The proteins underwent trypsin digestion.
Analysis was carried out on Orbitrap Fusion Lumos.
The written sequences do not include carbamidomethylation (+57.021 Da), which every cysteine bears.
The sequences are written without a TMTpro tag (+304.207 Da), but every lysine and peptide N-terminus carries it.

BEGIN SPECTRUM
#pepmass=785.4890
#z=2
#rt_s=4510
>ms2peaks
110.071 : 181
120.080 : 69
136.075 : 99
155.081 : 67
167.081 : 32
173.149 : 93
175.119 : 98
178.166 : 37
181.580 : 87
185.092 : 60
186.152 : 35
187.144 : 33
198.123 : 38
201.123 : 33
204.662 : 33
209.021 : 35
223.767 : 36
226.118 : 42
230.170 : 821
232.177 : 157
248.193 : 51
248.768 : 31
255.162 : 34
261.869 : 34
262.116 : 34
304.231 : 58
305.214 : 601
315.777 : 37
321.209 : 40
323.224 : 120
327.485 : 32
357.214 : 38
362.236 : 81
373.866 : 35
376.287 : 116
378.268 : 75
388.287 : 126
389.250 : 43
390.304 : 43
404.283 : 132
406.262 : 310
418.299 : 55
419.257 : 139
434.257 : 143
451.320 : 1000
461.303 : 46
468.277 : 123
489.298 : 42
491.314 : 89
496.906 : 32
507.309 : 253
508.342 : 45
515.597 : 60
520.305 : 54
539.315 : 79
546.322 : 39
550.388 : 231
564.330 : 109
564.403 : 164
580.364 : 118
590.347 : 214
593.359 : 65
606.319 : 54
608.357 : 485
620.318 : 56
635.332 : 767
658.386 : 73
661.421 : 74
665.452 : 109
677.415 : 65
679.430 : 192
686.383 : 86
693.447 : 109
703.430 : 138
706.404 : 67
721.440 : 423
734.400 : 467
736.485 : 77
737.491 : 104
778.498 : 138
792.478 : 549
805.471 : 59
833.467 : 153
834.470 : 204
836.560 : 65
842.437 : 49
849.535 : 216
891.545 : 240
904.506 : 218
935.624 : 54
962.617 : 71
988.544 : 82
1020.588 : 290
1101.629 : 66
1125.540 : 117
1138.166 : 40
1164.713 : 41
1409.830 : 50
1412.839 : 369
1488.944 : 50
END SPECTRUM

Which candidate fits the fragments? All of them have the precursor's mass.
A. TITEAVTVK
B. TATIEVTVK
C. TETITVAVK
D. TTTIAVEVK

Option D.

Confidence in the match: very strong, 99%
Marked peaks:
m/z 451.320: y1
m/z 550.388: y2
m/z 679.430: y3
m/z 778.498: y4
m/z 849.535: y5
m/z 962.617: y6
m/z 1164.713: y8
m/z 406.262: b1
m/z 507.309: b2
m/z 608.357: b3
m/z 721.440: b4
m/z 792.478: b5
m/z 891.545: b6
m/z 1020.588: b7
m/z 661.421: y3-H2O
m/z 489.298: b2-H2O
m/z 590.347: b3-H2O
m/z 703.430: b4-H2O
m/z 378.268: a1
m/z 580.364: a3
m/z 693.447: a4
m/z 305.214: whole tag